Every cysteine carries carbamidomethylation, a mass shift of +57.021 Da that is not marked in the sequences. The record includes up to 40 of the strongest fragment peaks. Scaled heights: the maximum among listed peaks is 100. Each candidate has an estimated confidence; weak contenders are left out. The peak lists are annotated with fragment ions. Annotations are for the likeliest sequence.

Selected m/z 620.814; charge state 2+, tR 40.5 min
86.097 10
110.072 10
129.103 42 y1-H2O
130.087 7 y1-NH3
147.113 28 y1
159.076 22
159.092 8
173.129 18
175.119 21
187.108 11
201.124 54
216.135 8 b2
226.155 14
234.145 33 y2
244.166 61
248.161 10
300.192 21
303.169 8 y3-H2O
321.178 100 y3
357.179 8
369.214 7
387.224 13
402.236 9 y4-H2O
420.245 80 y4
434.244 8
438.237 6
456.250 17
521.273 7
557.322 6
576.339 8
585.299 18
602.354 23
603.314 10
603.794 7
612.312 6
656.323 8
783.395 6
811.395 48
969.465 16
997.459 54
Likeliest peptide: KSTNM(ox)KDVSSK (99%)
PTMs: oxidation on M5
Elemental formula: C49H89N15O20S
Calculated monoisotopic mass: 1239.6129 Da
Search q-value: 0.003
Protein: Isoform 3 of Aspartyl/asparaginyl beta-hydroxylase (ASPH, Q12797-3)
Protein positions: 184-194
Protein's organism: Homo sapiens
Measured neutral mass: 1239.613 Da
Order not fixed by the main ion series: K1-S2, T3-D7

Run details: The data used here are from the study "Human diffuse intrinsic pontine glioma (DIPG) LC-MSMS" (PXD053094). The sample analysed here came from Homo sapiens. Sample conditions: material: anti-Flag immunoprecipitate from whole-cell lysate; extract: Flag affinity pull-down, SDS-PAGE gel bands. Proteolysis was carried out with trypsin. Instrument and fragmentation method: Q Exactive HF, HCD.